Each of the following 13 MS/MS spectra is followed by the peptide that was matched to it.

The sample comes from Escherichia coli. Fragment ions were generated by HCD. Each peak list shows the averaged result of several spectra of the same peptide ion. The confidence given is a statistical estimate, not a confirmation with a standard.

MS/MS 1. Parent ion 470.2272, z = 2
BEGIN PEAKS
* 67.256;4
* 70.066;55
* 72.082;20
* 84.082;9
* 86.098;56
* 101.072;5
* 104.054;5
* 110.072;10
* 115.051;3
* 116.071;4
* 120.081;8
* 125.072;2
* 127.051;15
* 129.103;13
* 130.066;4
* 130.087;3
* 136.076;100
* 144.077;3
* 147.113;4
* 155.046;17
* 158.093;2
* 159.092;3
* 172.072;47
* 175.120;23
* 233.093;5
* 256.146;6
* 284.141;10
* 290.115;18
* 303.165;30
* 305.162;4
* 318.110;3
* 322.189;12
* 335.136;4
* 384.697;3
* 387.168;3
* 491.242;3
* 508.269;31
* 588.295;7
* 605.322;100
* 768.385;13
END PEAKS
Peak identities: 175.120 (y1 +R) | 322.189 (y2 +F) | 508.269 (y3 +W) | 605.322 (y4 +P) | 303.165 (y4^2+) | 768.385 (y5 +Y) | 384.697 (y5^2+) | 172.072 (b2 +GN) | 335.136 (b3 +Y) | 158.093 (y1-NH3) | 305.162 (y2-NH3) | 491.242 (y3-NH3) | 588.295 (y4-NH3) | 155.046 (b2-NH3) | 318.110 (b3-NH3) | 144.077 (a2) | 256.146 (int(PW-CO)) | 284.141 (int(PW)) | 70.066 (imm P) | 120.081 (imm F) | 136.076 (imm Y) | 159.092 (imm W)
Hits:
#1 GNYPWFR | 0.99

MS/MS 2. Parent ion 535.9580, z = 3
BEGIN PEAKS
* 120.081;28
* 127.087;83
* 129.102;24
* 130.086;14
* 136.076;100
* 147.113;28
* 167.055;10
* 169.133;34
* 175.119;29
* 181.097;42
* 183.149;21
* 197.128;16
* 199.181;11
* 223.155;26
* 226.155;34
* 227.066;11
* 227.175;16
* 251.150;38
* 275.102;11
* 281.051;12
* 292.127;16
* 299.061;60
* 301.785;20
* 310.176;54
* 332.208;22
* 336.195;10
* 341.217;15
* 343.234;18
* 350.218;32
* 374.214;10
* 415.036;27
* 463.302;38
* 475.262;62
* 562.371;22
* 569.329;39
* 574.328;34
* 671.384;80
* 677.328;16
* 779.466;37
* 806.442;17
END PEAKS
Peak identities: 175.119 (y1 +R) | 374.214 (y3 +QA) | 475.262 (y4 +T) | 574.328 (y5 +V) | 671.384 (y6 +P) | 336.195 (y6^2+) | 251.150 (b2 +HI) | 350.218 (b3 +V) | 463.302 (b4 +I) | 562.371 (b5 +V) | 806.442 (b7 +ED) | 332.208 (b3-H2O) | 223.155 (a2)
Hits:
#1 HIVIVEDEPVTQAR | 0.99

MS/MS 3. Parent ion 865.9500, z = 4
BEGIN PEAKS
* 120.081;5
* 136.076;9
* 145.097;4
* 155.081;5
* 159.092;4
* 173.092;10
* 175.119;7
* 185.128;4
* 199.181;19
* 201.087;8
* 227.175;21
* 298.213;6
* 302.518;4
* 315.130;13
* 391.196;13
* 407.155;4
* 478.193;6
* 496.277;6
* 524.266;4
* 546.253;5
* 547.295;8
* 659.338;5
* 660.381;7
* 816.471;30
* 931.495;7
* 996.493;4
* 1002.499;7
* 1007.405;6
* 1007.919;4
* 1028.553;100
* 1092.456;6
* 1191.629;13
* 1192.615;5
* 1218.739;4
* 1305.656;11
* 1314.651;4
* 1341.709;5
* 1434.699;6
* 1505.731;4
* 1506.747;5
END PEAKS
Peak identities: 391.196 (y4) | 547.295 (y5 +R) | 660.381 (y6 +L) | 816.471 (y8 +GV) | 931.495 (y9 +D) | 1028.553 (y10 +P) | 1305.656 (y12 +NY) | 1434.699 (y13 +E) | 1505.731 (y14 +A) | 1314.651 (b24-NH3^2+) | 155.081 (int(PG)) | 173.092 (int(AE-CO)) | 185.128 (int(LA)) | 199.181 (int(LL-CO)) | 201.087 (int(AE)) | 227.175 (int(LL)) | 298.213 (int(LLA)) | 315.130 (int(AEN)) | 407.155 (int(ENY)) | 478.193 (int(AENY)) | 120.081 (imm F) | 136.076 (imm Y) | 1506.747 (y14 iso1)
Hits:
#1 GM[+15.9949]QDDGLNDLLVSVKKLLAENYPDGVLRPGFA | 0.90

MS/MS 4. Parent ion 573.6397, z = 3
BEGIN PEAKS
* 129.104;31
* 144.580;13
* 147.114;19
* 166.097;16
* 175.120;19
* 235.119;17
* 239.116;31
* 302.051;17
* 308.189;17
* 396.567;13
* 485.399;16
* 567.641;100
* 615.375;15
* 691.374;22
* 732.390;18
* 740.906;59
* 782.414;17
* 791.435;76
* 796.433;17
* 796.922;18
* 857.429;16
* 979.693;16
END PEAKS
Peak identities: 175.120 (y1 +R) | 615.375 (y5) | 308.189 (y5^2+) | 691.374 (y12^2+) | 740.906 (y13^2+ +V) | 791.435 (y14^2+ +T) | 239.116 (b2 +HT) | 732.390 (y13-NH3^2+) | 567.641 (prec-H2O^3+)
Hits:
#1 HTVSLLSHNDVNARR | 0.90

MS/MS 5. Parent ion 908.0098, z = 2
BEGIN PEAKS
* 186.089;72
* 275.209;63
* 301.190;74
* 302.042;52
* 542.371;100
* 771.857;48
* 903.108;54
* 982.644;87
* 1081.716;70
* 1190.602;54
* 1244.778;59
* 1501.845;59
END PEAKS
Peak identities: 275.209 (y2 +KK) | 542.371 (y5 +PAV) | 982.644 (y9) | 1081.716 (y10 +V) | 1244.778 (y11 +Y) | 186.089 (b2 +GQ)
Hits:
#1 GQQEQYVALKQPAVKK | 0.90

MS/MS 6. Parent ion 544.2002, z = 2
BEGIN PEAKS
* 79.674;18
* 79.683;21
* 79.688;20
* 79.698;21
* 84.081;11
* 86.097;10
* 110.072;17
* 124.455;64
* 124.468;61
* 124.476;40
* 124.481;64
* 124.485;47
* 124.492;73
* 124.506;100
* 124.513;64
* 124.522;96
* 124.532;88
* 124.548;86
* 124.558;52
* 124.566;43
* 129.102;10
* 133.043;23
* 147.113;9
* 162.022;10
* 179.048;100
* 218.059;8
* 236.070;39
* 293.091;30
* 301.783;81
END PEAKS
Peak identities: 179.048 (y1 +C[+57.0215]) | 236.070 (y2 +G) | 293.091 (y3 +G) | 218.059 (y2-H2O) | 133.043 (imm C(cam))
Hits:
#1 GQGC[+57.0215]YASAGGC[+57.0215] | 0.90

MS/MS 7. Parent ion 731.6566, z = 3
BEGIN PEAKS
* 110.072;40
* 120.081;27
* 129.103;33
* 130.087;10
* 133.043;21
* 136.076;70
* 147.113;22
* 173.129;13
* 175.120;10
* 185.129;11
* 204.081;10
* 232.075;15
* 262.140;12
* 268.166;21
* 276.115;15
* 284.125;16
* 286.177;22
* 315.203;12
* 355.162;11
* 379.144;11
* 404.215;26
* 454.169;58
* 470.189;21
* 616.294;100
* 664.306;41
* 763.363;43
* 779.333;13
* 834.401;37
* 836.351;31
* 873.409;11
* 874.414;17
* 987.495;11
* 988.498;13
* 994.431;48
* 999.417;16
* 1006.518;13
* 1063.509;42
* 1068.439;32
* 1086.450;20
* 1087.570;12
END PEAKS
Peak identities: 147.113 (y1 +K) | 262.140 (y2 +D) | 404.215 (y4 +AA) | 616.294 (y6 +PD) | 763.363 (y7 +F) | 834.401 (y8 +A) | 994.431 (y9 +C[+57.0215]) | 454.169 (b4) | 276.115 (b5^2+ +P) | 664.306 (b6 +L) | 779.333 (b7 +N[+0.9840]) | 836.351 (b8 +G) | 999.417 (b9 +Y) | 1086.450 (b10 +S) | 129.103 (y1-H2O) | 130.087 (y1-NH3) | 1068.439 (b10-H2O) | 204.081 (int(C[+57.0215]A-CO)) | 232.075 (int(C[+57.0215]A)) | 284.125 (int(PDA)) | 355.162 (int(PDAA)) | 379.144 (int(C[+57.0215]AF)) | 470.189 (int(PDAAD)) | 110.072 (imm H) | 120.081 (imm F) | 133.043 (imm C(cam)) | 136.076 (imm Y)
Hits:
#1 HSDNPLN[+0.9840]GYSIC[+57.0215]AFPDAADK | 0.99

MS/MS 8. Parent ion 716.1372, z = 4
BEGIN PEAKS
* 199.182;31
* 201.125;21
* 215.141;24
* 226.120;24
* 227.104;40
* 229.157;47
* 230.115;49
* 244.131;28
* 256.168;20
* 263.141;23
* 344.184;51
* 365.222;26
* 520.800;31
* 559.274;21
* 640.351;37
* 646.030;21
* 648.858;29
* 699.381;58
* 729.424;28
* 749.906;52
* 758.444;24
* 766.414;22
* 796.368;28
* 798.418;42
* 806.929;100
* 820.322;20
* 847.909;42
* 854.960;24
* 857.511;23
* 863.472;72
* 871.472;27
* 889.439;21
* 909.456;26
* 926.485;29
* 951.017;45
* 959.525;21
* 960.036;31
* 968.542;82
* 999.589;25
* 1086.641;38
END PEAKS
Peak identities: 520.800 (y9^2+) | 648.858 (y11^2+ +QQ) | 699.381 (y12^2+ +T) | 749.906 (y13^2+ +T) | 806.929 (y14^2+ +N) | 863.472 (y15^2+ +L) | 968.542 (y17^2+ +PL) | 646.030 (y17^3+) | 926.485 (b8) | 640.351 (y11-NH3^2+) | 798.418 (y14-NH3^2+) | 854.960 (y15-NH3^2+) | 960.036 (y17-NH3^2+) | 796.368 (b7-NH3) | 909.456 (b8-NH3) | 226.120 (int(QP)) | 230.115 (int(TQ)) | 256.168 (int(ALA))
Hits:
#1 GLDNNWLIPLLNTTQQPALAELRDR | 0.90

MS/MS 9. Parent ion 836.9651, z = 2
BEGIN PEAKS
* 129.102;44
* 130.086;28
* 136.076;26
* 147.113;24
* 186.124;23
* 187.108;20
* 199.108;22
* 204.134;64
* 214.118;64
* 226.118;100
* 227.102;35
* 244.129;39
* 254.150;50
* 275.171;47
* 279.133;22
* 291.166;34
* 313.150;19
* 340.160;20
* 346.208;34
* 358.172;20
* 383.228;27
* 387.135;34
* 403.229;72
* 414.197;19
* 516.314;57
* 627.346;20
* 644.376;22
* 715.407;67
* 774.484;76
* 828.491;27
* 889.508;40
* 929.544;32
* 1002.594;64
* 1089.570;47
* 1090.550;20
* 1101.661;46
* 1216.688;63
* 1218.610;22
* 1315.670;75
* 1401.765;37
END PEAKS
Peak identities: 147.113 (y1 +K) | 291.166 (y3 +GS) | 774.484 (y7) | 889.508 (y8 +D) | 1002.594 (y9 +I) | 1101.661 (y10 +V) | 1216.688 (y11 +D) | 1401.765 (y13 +GQ) | 129.102 (y1-H2O) | 130.086 (y1-NH3) | 644.376 (y6-NH3) | 254.150 (b3-H2O) | 414.197 (int(LGQD))
Hits:
#1 GTLGQDVIDIRTLGSK | 0.95

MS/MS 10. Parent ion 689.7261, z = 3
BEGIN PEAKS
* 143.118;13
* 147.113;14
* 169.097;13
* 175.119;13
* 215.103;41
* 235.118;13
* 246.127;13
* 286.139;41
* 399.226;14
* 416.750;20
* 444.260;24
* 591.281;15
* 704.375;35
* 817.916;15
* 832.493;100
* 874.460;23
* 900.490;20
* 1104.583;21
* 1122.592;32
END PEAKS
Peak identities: 147.113 (y1 +K) | 832.493 (y7) | 416.750 (y7^2+) | 235.118 (b2 +HP) | 704.375 (b7) | 1122.592 (b11) | 900.490 (b9-H2O) | 1104.583 (b11-H2O) | 169.097 (int(PA)) | 444.260 (int(PAFK))
Hits:
#1 HPEIGGLLTFGIPAFKLEK | 0.90

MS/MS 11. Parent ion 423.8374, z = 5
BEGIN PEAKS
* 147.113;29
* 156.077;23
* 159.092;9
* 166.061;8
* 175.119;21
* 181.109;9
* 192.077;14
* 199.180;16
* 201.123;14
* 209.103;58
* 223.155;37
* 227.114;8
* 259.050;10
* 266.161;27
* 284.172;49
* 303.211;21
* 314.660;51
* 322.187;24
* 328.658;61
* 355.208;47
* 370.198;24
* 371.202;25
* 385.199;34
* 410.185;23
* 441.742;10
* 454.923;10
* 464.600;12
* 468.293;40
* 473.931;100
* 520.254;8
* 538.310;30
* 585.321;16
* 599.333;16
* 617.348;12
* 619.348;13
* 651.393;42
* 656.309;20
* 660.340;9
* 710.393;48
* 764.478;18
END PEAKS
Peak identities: 147.113 (y1 +K) | 284.172 (y2 +H) | 355.208 (y3 +A) | 468.293 (y4 +L) | 599.333 (y5 +M) | 617.348 (y12^2+) | 656.309 (b5) | 328.658 (b5^2+) | 385.199 (b6^2+ +L) | 441.742 (b7^2+ +L) | 454.923 (b12^3+) | 710.393 (b13^2+ +G) | 473.931 (b13^3+) | 266.161 (y2-H2O) | 370.198 (b3-H2O) | 223.155 (a2) | 181.109 (int(AH-CO)) | 209.103 (int(AH)) | 322.187 (int(LAH))
Hits:
#1 HIHMHLLGGRPLGPMLAHK | 0.99

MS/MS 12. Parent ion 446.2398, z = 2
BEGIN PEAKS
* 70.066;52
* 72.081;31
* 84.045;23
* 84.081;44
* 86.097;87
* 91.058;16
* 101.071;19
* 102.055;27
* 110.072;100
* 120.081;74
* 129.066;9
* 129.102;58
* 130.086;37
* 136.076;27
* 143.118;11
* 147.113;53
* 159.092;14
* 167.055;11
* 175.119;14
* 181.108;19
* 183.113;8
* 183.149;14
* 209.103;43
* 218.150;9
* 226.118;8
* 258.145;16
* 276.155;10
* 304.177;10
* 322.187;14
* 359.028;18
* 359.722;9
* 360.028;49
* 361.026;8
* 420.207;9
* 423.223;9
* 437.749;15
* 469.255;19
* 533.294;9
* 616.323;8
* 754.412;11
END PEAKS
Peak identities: 147.113 (y1 +K) | 276.155 (y2 +E) | 423.223 (y3 +F) | 754.412 (y6 +ALF) | 209.103 (b2 +HA) | 322.187 (b3 +L) | 469.255 (b4 +F) | 616.323 (b5 +F) | 129.102 (y1-H2O) | 130.086 (y1-NH3) | 258.145 (y2-H2O) | 304.177 (b3-H2O) | 181.108 (a2) | 84.045 (imm E-H2O) | 84.081 (imm K-NH3) | 86.097 (imm L/I) | 102.055 (imm E) | 110.072 (imm H) | 120.081 (imm F)
Hits:
#1 HALFFEK | 0.99

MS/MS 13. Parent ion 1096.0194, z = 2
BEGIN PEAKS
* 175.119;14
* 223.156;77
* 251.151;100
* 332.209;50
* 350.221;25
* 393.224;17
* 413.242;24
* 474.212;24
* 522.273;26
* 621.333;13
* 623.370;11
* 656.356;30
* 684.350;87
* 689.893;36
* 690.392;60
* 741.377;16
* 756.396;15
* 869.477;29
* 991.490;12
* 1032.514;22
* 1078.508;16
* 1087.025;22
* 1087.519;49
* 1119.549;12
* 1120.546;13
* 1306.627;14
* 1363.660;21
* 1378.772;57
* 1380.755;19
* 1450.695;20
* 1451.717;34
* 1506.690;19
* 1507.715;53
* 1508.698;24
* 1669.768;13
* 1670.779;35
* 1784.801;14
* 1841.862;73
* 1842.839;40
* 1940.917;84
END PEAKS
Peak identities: 175.119 (y1 +R) | 393.224 (y3 +FA) | 522.273 (y4 +E) | 621.333 (y5 +V) | 1120.546 (y9) | 1306.627 (y10 +W) | 1363.660 (y11 +G) | 1450.695 (y12 +S) | 1507.715 (y13 +G) | 1670.779 (y14 +Y) | 1784.801 (y15 +N) | 1841.862 (y16 +G) | 1940.917 (y17 +V) | 251.151 (b2 +HL) | 350.221 (b3 +V) | 684.350 (b6 +GNY) | 741.377 (b7 +G) | 1669.768 (b15) | 332.209 (b3-H2O) | 223.156 (a2) | 656.356 (a6) | 1087.025 (prec-H2O^2+) | 1087.519 (prec-NH3^2+) | 1451.717 (y12 iso1) | 1508.698 (y13 iso1) | 1842.839 (y16 iso1)
Hits:
#1 HLVGNYGSGWQN[+0.9840]QQVEFAR | 0.98